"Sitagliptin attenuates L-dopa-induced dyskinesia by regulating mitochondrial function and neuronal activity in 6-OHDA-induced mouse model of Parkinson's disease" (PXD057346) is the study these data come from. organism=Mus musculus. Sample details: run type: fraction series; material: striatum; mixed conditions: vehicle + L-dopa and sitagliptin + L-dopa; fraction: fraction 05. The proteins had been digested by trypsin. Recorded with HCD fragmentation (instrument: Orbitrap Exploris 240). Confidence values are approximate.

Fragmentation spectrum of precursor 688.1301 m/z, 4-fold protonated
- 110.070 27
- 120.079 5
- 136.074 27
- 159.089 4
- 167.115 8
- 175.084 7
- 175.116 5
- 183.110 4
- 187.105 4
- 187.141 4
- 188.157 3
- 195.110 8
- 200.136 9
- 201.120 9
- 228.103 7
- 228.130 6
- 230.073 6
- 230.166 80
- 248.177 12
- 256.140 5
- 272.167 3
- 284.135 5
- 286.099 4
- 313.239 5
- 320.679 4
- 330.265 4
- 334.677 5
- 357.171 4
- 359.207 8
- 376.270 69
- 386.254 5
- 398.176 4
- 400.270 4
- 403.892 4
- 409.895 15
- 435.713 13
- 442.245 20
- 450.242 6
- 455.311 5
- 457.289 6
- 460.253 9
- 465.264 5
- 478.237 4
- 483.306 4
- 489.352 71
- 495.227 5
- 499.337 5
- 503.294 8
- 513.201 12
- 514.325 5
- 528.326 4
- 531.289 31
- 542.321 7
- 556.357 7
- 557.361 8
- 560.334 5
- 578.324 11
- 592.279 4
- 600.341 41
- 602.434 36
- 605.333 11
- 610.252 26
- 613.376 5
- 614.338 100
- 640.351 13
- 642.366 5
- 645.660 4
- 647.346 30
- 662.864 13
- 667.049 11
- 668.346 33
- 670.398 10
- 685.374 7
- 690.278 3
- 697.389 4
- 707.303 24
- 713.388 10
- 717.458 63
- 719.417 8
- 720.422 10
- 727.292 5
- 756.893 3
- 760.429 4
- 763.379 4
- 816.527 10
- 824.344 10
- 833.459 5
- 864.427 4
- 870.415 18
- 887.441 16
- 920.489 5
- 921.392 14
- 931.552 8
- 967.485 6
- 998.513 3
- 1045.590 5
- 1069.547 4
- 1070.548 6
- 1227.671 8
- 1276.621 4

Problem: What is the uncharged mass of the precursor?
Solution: Subtract 1.00728 from the m/z and multiply the result by 4: 2748.491 Da.

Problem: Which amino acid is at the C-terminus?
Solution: K = lysine.

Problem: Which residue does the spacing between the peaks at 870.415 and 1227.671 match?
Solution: The gap is 357.256, which matches lysine (K) with a TMT 6/10/11-plex tag, residue mass 357.258.

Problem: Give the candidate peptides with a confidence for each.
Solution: [TMT6plex]-ETAHW[Oxidation]K[TMT6plex]PPPWNDVDILK[TMT6plex], probability 90%

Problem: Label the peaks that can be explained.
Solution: imm. H = 110.070 | imm. W = 159.089 | int(PP-28) = 167.115 | int(PP) = 195.110 | int(ND) = 230.073 | tag ion = 230.166 | int(PW-28) = 256.140 | int(PW) = 284.135 | b4(2+) = 334.677 | b1 = 359.207 | y1 = 376.270 | int(PWN) = 398.176 | b6(3+) = 409.895 | b5(2+) = 435.713 | b7(3+) = 442.245 | int(K[TMT6plex]P) = 455.311 | b2 = 460.253 | int(PPPW) = 478.237 | y2 = 489.352 | int(PPWN) = 495.227 | a3 = 503.294 | int(PWND) = 513.201 | b3 = 531.289 | int(W[Oxidation]K[TMT6plex]) = 560.334 | int(PPPWN) = 592.279 | y3 = 602.434 | b6-18(2+) = 605.333 | int(PPWND) = 610.252 | b6(2+) = 614.338 | a4 = 640.351 | b7(2+) = 662.864 | b4 = 668.346 | int(HW[Oxidation]K[TMT6plex]) = 697.389 | int(PPPWND) = 707.303 | y10(2+) = 713.388 | y4 = 717.458 | int(PWNDVD) = 727.292 | y5 = 816.527 | b5 = 870.415 | y6 = 931.552 | b12(2+) = 967.485 | y7 = 1045.590 | b6 = 1227.671

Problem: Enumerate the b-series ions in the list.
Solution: b1, b2, b3, b4, b5, b6, b7 and b12.

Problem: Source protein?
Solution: NADH dehydrogenase [ubiquinone] iron-sulfur protein 2, mitochondrial (Ndufs2, Q91WD5), residues 57 to 73.

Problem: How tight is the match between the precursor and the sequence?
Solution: theoretical_mz=688.1375; error=-10.7 ppm.